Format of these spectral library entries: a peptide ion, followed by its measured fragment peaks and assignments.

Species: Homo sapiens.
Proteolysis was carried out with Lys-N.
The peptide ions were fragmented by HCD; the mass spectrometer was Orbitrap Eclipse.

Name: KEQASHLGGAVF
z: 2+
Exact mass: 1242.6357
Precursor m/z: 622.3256
(120.08,0.12) <immonium F>
(129.10,0.89)
(144.92,0.04)
(155.08,0.06)
(159.08,0.04) <AS internal>
(166.09,0.14) <y1>
(186.09,0.05) <GGA internal>
(186.12,0.05)
(229.03,0.15)
(230.15,0.05) <a2>
(240.13,0.16) <b2-H2O>
(257.16,0.06)
(258.15,0.08) <b2>
(265.15,0.12) <y2>
(341.17,0.06) <b6²⁺>
(397.71,0.08) <b7²⁺>
(408.98,0.05)
(426.22,0.09) <b8²⁺>
(446.22,0.07) <b9-NH3²⁺>
(454.73,0.70) <b9²⁺>
(476.25,0.44)
(481.74,0.15) <b10-NH3²⁺>
(490.25,1.00) <b10²⁺>
(525.79,0.28)
(527.83,0.05)
(539.78,0.21) <b11²⁺>
(594.30,0.06)
(613.81,0.05) <parent-NH3²⁺>
(681.33,0.21) <b6>
(766.42,0.05) <a7>
(794.41,0.12) <b7>
(851.42,0.10)
(951.49,0.06)
(962.45,0.05)
(979.49,0.26) <b10>
(980.51,0.13)
(986.50,0.08) <y10>
(1078.55,0.08) <b11>
(1115.55,0.09) <y11>
Confidence: 99%

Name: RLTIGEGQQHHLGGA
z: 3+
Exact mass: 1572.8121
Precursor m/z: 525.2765
(120.08,0.08)
(129.07,0.11) <y2-H2O>
(129.10,1.00)
(130.05,0.10)
(136.08,0.42)
(141.10,0.09)
(147.08,0.18) <y2>
(149.18,0.08)
(156.08,0.12)
(186.09,0.09) <y3-H2O>
(187.07,0.22)
(204.10,0.12) <y3>
(212.39,0.08)
(229.02,0.23)
(229.05,0.13)
(240.72,0.07)
(258.38,0.08)
(275.12,0.09)
(371.24,0.23) <b3>
(403.69,0.11)
(414.22,0.09)
(454.24,0.15) <y5>
(456.33,0.13) <a4>
(468.52,0.13)
(476.59,0.10)
(477.25,0.12)
(484.32,0.24) <b4>
(486.93,0.17)
(495.60,0.14)
(500.29,0.12)
(500.77,0.09)
(516.79,0.16)
(519.28,0.15) <parent-H2O³⁺>
(519.61,0.21) <parent-NH3³⁺>
(534.28,0.09)
(541.35,0.29) <b5>
(546.79,0.10)
(561.29,0.18)
(590.01,0.10)
(591.30,0.15) <y6>
(615.33,0.22)
(615.82,0.24)
(620.32,0.15) <b11-H2O²⁺>
(622.33,0.11)
(627.02,0.12)
(629.32,0.35) <b11²⁺>
(632.69,0.12)
(642.39,0.13) <a6>
(670.39,0.36) <b6>
(671.85,0.12)
(695.32,0.10)
(701.35,0.09)
(702.34,0.15) <y7-NH3>
(714.36,0.09)
(727.41,0.25) <b7>
(749.39,0.10)
(768.37,0.11)
(820.43,0.24)
(855.47,0.13) <b8>
(903.48,0.11)
(921.47,0.40)
(922.49,0.22)
(983.53,0.16) <b9>
(1120.58,0.20) <b10>
Confidence: 99%